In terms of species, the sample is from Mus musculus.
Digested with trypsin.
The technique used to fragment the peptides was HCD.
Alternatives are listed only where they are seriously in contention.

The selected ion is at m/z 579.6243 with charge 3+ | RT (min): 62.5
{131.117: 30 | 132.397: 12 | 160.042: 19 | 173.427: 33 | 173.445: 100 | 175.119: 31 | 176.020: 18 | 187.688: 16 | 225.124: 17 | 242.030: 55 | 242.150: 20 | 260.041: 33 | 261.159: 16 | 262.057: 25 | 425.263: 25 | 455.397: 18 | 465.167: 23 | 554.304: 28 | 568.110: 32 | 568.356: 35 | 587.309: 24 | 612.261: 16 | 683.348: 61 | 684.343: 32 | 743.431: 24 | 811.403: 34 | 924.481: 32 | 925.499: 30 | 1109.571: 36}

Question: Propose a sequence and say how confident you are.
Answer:
  LQEEQGQLQEELHR, probability 0.99

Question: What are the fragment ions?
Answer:
175.119: y1
425.263: y3
554.304: y4
683.348: y5
811.403: y6
1109.571: y9
242.150: b2
225.124: b2-NH3

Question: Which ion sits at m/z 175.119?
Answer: The ion y1 accounts for m/z 175.119: the last residue (R), charge 1+.